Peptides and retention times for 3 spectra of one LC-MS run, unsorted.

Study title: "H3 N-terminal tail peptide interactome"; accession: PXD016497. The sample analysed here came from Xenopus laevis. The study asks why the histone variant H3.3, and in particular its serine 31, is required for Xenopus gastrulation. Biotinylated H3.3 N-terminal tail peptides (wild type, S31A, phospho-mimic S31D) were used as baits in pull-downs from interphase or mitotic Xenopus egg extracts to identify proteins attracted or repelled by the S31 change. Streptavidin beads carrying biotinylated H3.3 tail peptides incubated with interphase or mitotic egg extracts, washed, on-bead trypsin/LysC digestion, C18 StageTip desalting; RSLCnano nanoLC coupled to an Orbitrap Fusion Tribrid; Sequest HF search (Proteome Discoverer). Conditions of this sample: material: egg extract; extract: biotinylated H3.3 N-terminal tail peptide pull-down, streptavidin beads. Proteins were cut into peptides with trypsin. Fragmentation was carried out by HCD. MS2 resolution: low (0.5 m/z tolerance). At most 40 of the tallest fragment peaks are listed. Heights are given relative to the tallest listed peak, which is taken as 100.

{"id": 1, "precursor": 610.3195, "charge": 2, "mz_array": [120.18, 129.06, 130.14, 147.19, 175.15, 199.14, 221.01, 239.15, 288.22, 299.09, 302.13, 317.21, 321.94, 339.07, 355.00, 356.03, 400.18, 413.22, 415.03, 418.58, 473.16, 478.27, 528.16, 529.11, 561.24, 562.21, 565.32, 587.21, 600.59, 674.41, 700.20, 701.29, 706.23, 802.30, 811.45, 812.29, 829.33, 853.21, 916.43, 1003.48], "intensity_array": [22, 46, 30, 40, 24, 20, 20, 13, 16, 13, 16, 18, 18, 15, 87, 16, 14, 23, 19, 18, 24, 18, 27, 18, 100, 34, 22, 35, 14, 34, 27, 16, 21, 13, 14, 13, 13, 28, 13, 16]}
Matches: {"ESSNQLPFGLK": "firm"}
Marked peaks: y5 (561.24), y1-H2O (129.06), y1 (147.19), y6 (674.41), y5 isotope (562.21), b5-H2O (528.16), imm(F) (120.18), b2-H2O (199.14), y3 (317.21), y9 (1003.48), b4-H2O (400.18), y3-H2O (299.09), y7 (802.30), y8 (916.43)
RT: 51.9 min

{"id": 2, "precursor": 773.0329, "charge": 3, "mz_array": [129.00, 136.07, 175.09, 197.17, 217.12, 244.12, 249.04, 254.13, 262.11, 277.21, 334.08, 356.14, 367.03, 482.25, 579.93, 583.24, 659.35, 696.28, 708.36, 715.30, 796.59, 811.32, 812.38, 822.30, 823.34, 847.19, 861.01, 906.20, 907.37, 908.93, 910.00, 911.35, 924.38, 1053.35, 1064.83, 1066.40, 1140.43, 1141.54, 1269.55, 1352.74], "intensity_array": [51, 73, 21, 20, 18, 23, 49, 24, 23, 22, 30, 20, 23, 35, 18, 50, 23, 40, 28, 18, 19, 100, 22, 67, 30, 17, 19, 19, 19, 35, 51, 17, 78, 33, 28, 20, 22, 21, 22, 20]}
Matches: {"KPGMFFNPEESELDLTYGSR": "firm"}
Marked peaks: y7 (811.32), y8 (924.38), imm(Y) (136.07), b7 (822.30), y5 (583.24), y6 (696.28), y4 (482.25), y9 (1053.35), b7 isotope (823.34), b6 (708.36), y2 (262.11), y2-H2O (244.12), y7 isotope (812.38), y11 (1269.55), y10 (1140.43), y1 (175.09)
RT: 70.4 min

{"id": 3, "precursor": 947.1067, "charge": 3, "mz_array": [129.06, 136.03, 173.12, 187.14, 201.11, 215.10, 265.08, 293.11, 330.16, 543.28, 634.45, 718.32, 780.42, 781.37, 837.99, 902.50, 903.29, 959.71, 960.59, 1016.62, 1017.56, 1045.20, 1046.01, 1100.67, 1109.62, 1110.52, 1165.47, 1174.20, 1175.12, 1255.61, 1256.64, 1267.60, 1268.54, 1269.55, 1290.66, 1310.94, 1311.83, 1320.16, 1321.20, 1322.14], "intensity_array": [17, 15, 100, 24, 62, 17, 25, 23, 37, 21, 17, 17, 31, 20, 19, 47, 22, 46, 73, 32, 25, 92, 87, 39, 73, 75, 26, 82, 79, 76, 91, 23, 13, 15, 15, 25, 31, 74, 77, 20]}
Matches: {"TVEYEEGIDEDETLREMVQQAAQR": "firm"}
Marked peaks: a2 (173.12), y18²⁺ (1045.20), y20²⁺ (1174.20), y21²⁺ (1255.61), y22²⁺ (1320.16), y19²⁺ (1109.62), b2 (201.11), y15²⁺ (902.50), y16²⁺ (959.71), b3 (330.16), y17²⁺ (1016.62), y13²⁺ (780.42), b10 (1165.47), y14²⁺ (837.99), y16-H2O³⁺ (634.45), b22²⁺ (1269.55), imm(Y) (136.03)
RT: 77.5 min